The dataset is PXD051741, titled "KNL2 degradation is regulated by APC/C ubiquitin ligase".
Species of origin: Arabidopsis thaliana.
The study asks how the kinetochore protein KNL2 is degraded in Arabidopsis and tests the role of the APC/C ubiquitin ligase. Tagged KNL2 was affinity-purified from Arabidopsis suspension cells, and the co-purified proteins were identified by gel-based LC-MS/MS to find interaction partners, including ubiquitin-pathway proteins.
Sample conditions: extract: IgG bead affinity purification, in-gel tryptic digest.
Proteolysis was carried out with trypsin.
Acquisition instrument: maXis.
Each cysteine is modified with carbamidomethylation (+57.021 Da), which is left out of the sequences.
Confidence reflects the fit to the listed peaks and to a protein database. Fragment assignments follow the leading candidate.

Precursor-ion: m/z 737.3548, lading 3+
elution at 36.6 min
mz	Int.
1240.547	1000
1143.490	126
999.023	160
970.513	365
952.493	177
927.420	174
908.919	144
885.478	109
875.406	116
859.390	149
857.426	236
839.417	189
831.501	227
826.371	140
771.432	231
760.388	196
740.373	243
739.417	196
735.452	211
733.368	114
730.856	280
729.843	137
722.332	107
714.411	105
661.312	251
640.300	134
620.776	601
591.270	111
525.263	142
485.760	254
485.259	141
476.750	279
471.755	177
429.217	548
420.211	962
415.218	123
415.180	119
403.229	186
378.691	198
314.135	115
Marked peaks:
* 314.135 = int(PTD)
* 378.691 = b7++
* 415.180 = int(PTDT)
* 415.218 = int(EATL)
* 420.211 = b8-H2O++
* 429.217 = b8++
* 476.750 = b9-H2O++
* 485.259 = b4
* 485.760 = b9++
* 525.263 = y4
* 620.776 = y10++
* 640.300 = y5
* 826.371 = y6
* 839.417 = b8-H2O
* 857.426 = b8
* 927.420 = y7
* 952.493 = b9-H2O
* 970.513 = b9
* 1143.490 = y9
* 1240.547 = y10
Potential peptides: {"HIPHAEATLPTDTWDQSYK": 0.99}
Calculated monoisotopic mass: 2209.0440 Da | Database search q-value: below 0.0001 | Observed mass: 2209.043 Da | Order not fixed by the main ion series: H1-H4, A5-A7, T11-D12, Q16-K19